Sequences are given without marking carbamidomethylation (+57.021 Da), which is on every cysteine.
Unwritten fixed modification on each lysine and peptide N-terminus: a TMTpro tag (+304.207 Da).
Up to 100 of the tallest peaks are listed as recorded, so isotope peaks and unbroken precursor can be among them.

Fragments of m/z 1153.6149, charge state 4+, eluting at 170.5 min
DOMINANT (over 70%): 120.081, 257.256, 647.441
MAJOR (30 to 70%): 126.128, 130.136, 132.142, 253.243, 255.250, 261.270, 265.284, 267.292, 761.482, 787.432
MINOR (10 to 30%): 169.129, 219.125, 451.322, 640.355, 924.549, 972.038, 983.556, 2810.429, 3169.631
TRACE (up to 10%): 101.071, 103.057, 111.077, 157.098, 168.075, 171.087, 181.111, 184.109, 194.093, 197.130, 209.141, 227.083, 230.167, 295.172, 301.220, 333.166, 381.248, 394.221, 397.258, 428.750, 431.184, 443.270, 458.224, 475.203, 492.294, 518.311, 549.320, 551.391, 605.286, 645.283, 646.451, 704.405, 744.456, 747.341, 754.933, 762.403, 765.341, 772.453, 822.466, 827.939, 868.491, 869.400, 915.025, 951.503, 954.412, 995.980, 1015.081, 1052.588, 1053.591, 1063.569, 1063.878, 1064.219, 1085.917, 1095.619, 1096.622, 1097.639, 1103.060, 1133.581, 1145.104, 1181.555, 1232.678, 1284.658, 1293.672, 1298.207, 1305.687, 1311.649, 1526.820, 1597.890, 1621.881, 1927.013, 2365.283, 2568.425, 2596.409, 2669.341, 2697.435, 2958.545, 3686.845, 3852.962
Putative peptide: STFFPVLPSVQNLAHPPEVVMTDFQTLDGSQYNPVK
Certainty: strong, 90%
Modifications: only the fixed ones | Calculated mass: 4610.4016 Da | Precursor error: +6.3 ppm | Intensity explained: 44% | Backbone bonds with an ion: 15 of 35 | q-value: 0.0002 | Source protein: Bifunctional coenzyme A synthase (Coasy, G3HLX5) | Organism: Cricetulus griseus | Neutral mass: 4610.430 Da | Order taken from the database: S1-F3, P5-V6, P8-N12, L13-H15, P16-V19, T22-F24, Q25-S30, P34-V35
Annotated peaks:
  101.071 immonium Q
  120.081 immonium F
  126.128 reporter
  130.136 reporter
  132.142 reporter
  381.248 y4++
  451.322 y1
  458.224 int. QTLD
  640.355 b3
  647.441 y3
  744.456 y4-NH3
  761.482 y4
  787.432 b4
  924.549 y5
  972.038 b15++
  983.556 b6
  1052.588 y6
  1053.591 y6 M+1
  1096.622 b7
  1232.678 b20++
  1293.672 y9-H2O
  1298.207 b21++
  1621.881 b12
  2365.283 b19
  2669.341 y21
  2958.545 b24
  3169.631 b26-H2O

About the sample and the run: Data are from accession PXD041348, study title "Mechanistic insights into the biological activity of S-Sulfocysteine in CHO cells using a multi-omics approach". The sample is from Cricetulus griseus. Sample conditions: run type: fraction series; strain: CHO-K1 GS; material: cells; extract: tryptic peptides, high pH reversed-phase fraction; fraction: fraction 4. Digestion: trypsin. Run on timsTOF Pro.